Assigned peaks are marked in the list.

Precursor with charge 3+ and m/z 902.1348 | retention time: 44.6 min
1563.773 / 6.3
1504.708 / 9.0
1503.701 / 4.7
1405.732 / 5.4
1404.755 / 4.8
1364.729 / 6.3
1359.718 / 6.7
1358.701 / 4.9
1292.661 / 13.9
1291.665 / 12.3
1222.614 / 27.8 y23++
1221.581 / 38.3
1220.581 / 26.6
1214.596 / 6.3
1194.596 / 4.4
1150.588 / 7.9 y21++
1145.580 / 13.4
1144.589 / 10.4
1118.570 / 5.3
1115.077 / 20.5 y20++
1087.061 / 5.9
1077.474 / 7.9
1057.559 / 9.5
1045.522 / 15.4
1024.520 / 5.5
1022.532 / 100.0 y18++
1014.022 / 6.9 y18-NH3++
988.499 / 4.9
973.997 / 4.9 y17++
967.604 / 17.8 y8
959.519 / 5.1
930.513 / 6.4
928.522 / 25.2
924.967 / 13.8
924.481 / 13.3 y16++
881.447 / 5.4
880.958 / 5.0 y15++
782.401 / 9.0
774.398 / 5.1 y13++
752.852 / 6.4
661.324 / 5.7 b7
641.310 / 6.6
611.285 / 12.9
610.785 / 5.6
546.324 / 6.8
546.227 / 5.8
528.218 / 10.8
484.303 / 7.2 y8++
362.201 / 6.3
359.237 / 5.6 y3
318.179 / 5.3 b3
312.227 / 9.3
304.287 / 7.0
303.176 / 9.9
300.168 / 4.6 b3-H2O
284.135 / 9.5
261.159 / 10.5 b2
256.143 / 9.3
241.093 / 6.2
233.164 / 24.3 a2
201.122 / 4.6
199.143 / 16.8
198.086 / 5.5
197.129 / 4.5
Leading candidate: FIGSAGQPVSNVC[Carbamidomethyl]AFSDLRPLEALR
Certainty: 90%
Mods: carbamidomethylation on C13; Molecular formula: C119H190N34O36S; Error: +0.9 ppm; Matched intensity: 38%; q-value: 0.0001; Protein match: DNA polymerase epsilon subunit B protein (TGGT1_233820, S7V3L5); Location: 479-503; Stretches of unproven order: F1-I2, G6-Q7, N11-V12, C13-D17, L18-E22, A23-R25

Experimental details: The sample originates from Toxoplasma gondii GT1. Tachyzoite lysates immunoprecipitated with anti-HA (Protein A beads); inputs urea/trypsin digested, IPs digested with iST kit (Trypsin/LysC); nanoLC C18 90 min gradient on Q Exactive HF, DDA top20 HCD. Recorded for this sample: material: tachyzoites. The proteins had been digested by trypsin.